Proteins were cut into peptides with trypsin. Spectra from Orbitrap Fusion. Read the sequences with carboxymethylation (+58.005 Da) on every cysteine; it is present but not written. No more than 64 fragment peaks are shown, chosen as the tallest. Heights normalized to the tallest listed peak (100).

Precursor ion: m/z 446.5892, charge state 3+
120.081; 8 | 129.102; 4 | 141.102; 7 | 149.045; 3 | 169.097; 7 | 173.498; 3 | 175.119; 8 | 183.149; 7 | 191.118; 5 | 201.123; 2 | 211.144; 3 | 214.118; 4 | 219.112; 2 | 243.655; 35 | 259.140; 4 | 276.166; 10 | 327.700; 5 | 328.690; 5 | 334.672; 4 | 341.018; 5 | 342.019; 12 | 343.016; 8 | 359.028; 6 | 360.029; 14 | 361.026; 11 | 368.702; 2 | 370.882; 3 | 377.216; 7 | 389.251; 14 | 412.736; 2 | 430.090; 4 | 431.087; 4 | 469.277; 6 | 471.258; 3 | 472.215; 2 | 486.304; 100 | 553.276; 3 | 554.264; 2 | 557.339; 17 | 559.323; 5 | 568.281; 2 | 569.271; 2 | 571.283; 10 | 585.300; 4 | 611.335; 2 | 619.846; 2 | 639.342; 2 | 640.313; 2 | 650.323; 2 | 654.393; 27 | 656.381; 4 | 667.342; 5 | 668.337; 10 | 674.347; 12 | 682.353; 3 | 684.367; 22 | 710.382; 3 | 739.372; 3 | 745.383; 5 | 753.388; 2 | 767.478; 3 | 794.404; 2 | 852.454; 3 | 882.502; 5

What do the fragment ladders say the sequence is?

The precursor at m/z 446.5892 with charge 3+ has a neutral mass of 1336.746 Da.

The y series goes from the C-terminus, and its starting value is water plus a proton (19.018):
y1 175.119: +156.101 = R
y2 276.166: +101.047 = T
y3 389.251: +113.085 = L/I
y4 486.304: +97.053 = P
y5 557.339: +71.035 = A
y6 654.393: +97.054 = P
y7 767.478: +113.085 = L/I
y8 882.502: +115.024 = D
From the end of the y ladder to the whole peptide (MH+): 455.25 = an unresolved gap

b ladder from the N-terminus, baseline proton = 1.007:
b2 214.118: +213.111 = a gap that may be G + R, or N + V (this step gives no order)
b 571.283: +357.165 = an unresolved gap
b 684.367: +113.084 = L/I
b 852.454: +168.087 = a gap that may be A + P (this step gives no order)

Given the precursor mass, the b ion at 214.118 and the y ion at 882.502 break bonds that are 242.14 apart: a gap that may be E + L/I, or K + N (this step gives no order)

So far the sequence reads (213.111 Da)(242.14 Da)DLPAPLTR, with masses in place of the unread parts. Read L as L or I.

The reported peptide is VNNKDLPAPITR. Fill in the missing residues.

Gap 213.111 -> VN (213.111)
Gap 242.14 -> NK (242.138)
Whole peptide: calculated 1336.746 Da, measured 1336.746.

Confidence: 99%
Annotation: y_4+ = 486.30, y_4++ = 243.66, y_6+ = 654.39, b_6+ = 684.37, y_5+ = 557.34, y_3+ = 389.25, b_5+ = 571.28, y_2+ = 276.17, y_1+ = 175.12, int. LP-CO = 183.15, int. PA = 169.10, int. PA-CO = 141.10, y_4-NH3+ = 469.28, y_8+ = 882.50, y_6++ = 327.70, b_6-NH3+ = 667.34, b_2+ = 214.12, y_2-NH3+ = 259.14, y_7+ = 767.48, b_8+ = 852.45, b_5-H2O+ = 553.28, int. LP = 211.14, int. NKDL = 471.26, int. NNKD = 472.22, y_11++ = 619.85, y_11-NH3++ = 611.34